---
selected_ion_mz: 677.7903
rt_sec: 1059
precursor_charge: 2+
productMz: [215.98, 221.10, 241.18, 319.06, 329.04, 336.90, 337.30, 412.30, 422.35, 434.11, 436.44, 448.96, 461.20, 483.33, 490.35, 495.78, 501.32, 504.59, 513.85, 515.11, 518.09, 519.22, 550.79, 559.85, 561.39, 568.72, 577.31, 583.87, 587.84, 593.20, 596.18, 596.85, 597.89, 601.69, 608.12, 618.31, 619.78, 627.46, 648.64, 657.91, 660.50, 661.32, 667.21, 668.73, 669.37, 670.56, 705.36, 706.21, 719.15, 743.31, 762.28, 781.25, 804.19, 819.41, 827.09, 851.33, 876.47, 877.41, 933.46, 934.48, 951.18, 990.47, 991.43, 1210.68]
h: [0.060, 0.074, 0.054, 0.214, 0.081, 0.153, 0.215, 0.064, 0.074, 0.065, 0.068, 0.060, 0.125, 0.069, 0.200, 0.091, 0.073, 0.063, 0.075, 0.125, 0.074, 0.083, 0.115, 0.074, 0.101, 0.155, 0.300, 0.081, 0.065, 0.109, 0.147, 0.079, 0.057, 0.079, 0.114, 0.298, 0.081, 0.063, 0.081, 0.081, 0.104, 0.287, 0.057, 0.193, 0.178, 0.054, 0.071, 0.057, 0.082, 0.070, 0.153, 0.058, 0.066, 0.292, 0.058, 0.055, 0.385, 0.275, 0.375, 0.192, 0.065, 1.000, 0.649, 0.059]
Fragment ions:
* 422.35 = b5
* 461.20 = b6-H2O
* 490.35 = y5
* 495.78 = y13++
* 518.09 = b7-H2O
* 519.22 = b7-NH3
* 561.39 = y6
* 577.31 = y14++
* 593.20 = b8
* 618.31 = y7
* 668.73 = precursor-H2O++
* 705.36 = y8
* 762.28 = y9
* 819.41 = y10
* 876.47 = y11
* 877.41 = y11 M+1
* 933.46 = y12
* 934.48 = y12 M+1
* 990.47 = y13
* 991.43 = y13 M+1
* 1210.68 = y15
Peptide candidates:
1. GSGYGGGGGSGAGSGNR [99%]
Modified residues: none
Precursor mass error: +0.2 ppm
Matched intensity: 56%
Cleavage: one end was not made by the enzyme
Order not fixed by the main ion series: G1-S2, G13-R17

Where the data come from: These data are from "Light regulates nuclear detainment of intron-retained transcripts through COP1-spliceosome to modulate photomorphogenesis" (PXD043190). The material is from Arabidopsis thaliana. Conditions of this sample: genotype: DCS6 overexpression (YFP tag); treatment: immunoprecipitation bait DCS6 (YFP tag). The protease here was trypsin. Instrument: Orbitrap Fusion, HCD. Expect fragment mass errors of up to 0.5 m/z.